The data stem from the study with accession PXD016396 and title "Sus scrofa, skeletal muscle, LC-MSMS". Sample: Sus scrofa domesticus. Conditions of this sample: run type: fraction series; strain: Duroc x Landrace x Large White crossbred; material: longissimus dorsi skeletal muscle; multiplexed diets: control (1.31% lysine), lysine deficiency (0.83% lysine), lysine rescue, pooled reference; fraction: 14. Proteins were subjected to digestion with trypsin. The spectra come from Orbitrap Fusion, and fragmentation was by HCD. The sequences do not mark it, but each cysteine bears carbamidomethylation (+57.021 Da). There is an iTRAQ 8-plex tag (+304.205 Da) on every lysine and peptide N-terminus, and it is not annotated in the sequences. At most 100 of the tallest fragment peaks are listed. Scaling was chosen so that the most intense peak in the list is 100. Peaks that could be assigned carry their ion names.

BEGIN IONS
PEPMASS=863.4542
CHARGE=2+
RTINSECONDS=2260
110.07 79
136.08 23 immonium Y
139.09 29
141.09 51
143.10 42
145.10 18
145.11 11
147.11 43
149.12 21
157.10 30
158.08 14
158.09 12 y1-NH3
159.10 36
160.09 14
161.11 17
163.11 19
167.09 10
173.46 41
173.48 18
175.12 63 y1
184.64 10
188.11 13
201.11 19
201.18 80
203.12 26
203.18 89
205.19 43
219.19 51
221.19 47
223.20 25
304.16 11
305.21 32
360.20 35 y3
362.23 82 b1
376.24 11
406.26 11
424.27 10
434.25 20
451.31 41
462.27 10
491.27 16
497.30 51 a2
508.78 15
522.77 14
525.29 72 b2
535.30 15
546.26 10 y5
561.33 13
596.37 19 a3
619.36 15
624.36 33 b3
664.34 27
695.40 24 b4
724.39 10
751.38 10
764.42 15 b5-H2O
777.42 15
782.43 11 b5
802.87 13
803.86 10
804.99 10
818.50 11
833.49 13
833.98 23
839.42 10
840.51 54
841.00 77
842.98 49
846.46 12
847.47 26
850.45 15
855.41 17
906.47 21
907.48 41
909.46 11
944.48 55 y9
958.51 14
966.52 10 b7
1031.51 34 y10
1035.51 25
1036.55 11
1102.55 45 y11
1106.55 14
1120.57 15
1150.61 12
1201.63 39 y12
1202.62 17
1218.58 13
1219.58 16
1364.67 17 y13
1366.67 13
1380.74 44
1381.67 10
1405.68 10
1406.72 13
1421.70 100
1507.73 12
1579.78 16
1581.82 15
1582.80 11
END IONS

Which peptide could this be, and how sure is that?
GYVASPSLTGEGQR, secure

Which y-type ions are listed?
y1, y3, y5, y9, y10, y11, y12 and y13.

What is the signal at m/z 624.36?
m/z 624.36 is assigned as b3, that is, the first 3 residues (GYV), charge 1+.